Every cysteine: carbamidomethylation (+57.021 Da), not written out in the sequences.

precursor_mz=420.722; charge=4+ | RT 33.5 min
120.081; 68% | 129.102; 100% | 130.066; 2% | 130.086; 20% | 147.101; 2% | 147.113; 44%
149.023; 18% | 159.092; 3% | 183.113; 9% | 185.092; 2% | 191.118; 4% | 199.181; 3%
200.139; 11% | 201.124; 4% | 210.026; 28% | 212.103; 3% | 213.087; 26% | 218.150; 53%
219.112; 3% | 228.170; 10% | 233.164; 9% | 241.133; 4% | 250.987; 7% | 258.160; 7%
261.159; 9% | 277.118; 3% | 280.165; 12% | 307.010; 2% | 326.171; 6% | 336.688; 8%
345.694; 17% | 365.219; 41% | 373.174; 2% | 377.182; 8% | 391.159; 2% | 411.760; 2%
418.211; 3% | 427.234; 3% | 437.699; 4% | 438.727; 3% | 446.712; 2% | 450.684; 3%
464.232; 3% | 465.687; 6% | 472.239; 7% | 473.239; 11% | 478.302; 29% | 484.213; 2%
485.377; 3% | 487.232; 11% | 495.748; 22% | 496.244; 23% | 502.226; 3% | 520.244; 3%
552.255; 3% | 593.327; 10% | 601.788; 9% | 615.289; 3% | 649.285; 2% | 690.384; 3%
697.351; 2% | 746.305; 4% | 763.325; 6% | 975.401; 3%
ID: VKEDKFENPDLFAK
Assignment confidence: very strong, 99%
Alternative assignments: none
PTMs: none
Matched intensity: 76%
Bonds covered: 9 of 13
Organism: Homo sapiens
Neutral mass: 1678.859 Da
Residues whose order the peaks leave open: V1-K2, E3-D4, K5-E7
Peak identities:
- imm F, 120.081
- y1-18, 129.102
- y1-17, 130.086
- y1, 147.113
- y3(2+), 183.113
- int PD-28, 185.092
- int FA-28, 191.118
- y2-18, 200.139
- y2-17, 201.124
- int NP, 212.103
- int PD, 213.087
- y2, 218.150
- int FA, 219.112
- b2, 228.170
- int LF-28, 233.164
- int LF, 261.159
- int FE, 277.118
- int PDL, 326.171
- y6-18(2+), 336.688
- y6(2+), 345.694
- y3, 365.219
- int KED, 373.174
- int FEN, 391.159
- b7(2+), 438.727
- b4, 472.239
- int PDLF, 473.239
- y4, 478.302
- b8-17(2+), 487.232
- b8(2+), 495.748
- int EDKF, 520.244
- y5, 593.327
- b10(2+), 601.788
- y6, 690.384

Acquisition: Organism(s): Homo sapiens. Digestion enzyme: trypsin. Which instrument and fragmentation? Q Exactive and HCD.